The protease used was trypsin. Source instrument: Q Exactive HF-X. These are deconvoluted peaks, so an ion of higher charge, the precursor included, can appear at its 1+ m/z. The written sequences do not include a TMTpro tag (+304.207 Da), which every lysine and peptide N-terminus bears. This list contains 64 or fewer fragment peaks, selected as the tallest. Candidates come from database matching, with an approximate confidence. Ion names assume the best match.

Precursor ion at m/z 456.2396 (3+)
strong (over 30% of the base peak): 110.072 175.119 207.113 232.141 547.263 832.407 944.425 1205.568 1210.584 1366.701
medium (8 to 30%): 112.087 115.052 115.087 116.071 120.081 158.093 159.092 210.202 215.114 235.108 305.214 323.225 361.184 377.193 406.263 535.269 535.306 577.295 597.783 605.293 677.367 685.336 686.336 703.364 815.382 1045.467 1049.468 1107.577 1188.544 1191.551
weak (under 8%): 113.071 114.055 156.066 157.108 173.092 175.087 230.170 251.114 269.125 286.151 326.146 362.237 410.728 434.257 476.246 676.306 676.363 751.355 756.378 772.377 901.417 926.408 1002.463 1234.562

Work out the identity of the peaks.
175.119 y1
232.141 y2
361.184 y3
547.263 y4
703.364 y5
832.407 y6
406.263 b1
535.306 b2
410.728 b4(2+)
157.108 y1-H2O
158.093 y1-NH3
215.114 y2-NH3
686.336 y5-NH3
815.382 y6-NH3
944.425 y7-NH3
1366.701 p
112.087 imm(R-NH3)
159.092 imm(W)
305.214 intact tag

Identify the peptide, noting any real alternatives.
TEERWEGR
Match probability: 99%
Other candidates: none

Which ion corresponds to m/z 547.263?
The peak at m/z 547.263 comes from y4, that is, the last 4 residues (WEGR), charge 1+.

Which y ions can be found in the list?
y1, y2, y3, y4, y5 and y6.

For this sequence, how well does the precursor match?
Taking 456.2393 as the calculated m/z, the error equals +0.6 ppm.